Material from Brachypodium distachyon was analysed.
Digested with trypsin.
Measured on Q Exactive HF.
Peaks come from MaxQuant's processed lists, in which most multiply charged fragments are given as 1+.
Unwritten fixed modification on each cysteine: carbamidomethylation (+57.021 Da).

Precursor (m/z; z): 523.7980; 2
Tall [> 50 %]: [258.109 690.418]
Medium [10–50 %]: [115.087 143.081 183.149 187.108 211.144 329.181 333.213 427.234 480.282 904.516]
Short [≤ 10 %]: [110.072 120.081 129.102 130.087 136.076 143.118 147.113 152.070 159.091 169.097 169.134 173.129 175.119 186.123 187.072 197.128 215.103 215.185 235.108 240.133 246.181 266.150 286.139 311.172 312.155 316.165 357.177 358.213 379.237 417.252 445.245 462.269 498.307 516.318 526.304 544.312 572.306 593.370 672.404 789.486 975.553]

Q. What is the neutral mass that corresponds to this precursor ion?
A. The expression (m/z − 1.00728) × 2 evaluates to 1045.581 Da.

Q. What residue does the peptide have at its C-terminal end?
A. K = lysine.

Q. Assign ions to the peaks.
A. y6 690.418, b3 258.109, b2 143.081, a2 115.087, internal SV 187.108, y8 904.516, y4 480.282, a4 329.181, y3 333.213, internal PI 211.144, internal PI-CO 183.149, internal PIFS 445.245, internal PIF 358.213, y1 147.113, immonium F 120.081, y1-H2O 129.102, y7 789.486, y5 593.370, y1-NH3 130.087, internal ADV 286.139, internal DVP 312.155, internal PIFSV 544.312, internal AD 187.072, internal VP 197.128, y2 246.181, y6-H2O 672.404, internal SV-H2O 169.097, internal DV 215.103, y4-H2O 462.269, b4 357.177, internal VP-CO 169.134, internal FS 235.108, y9 975.553

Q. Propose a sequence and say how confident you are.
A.
#1 AADVPIFSVK 99%

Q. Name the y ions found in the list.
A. y1, y2, y3, y4, y5, y6, y7, y8 and y9.

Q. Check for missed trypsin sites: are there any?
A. The peptide contains none.